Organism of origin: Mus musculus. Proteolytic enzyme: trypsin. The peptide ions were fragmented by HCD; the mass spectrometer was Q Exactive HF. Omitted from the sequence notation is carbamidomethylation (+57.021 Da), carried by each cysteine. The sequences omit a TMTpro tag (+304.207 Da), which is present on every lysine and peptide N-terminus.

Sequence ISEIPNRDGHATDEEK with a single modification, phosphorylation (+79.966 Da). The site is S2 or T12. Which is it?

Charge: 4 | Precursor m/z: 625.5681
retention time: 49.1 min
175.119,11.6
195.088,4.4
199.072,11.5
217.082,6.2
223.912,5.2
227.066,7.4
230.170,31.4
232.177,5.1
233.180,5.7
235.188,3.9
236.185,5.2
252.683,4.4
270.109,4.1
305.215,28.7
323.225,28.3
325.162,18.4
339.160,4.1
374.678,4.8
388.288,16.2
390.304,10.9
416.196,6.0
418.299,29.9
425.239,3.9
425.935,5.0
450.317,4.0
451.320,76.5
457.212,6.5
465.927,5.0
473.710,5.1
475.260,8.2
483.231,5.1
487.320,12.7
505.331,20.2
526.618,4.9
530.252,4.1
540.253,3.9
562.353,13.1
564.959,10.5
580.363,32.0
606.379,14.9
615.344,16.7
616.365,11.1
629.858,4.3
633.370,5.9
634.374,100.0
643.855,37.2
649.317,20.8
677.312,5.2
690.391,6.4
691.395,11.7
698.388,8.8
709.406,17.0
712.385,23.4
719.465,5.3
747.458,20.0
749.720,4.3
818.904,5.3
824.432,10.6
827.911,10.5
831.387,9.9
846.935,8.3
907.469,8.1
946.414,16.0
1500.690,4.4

When tested against b3 at 634.374, b9^2+ at 643.855 and b10^2+ at 712.385, the placement at T12 holds and the placement at S2 does not. ISEIPNRDGHAT[Phospho]DEEK, with T12 as the site.

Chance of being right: 99%
Fragment matches:
  451.320 y1
  580.363 y2
  709.406 y3
  824.432 y4
  418.299 b1
  505.331 b2
  634.374 b3
  747.458 b4
  615.344 b8^2+
  643.855 b9^2+
  712.385 b10^2+
  475.260 b10^3+
  562.353 y2-H2O
  691.395 y3-H2O
  907.469 y5-H3PO4
  827.911 y12-H3PO4^2+
  487.320 b2-H2O
  616.365 b3-H2O
  846.935 b13-H3PO4^2+
  390.304 a1
  606.379 a3
  719.465 a4
  195.088 int. GH
  199.072 int. SE-H2O
  217.082 int. SE
  483.231 int. PNRD
  540.253 int. PNRDG
  677.312 int. PNRDGH
  305.215 whole tag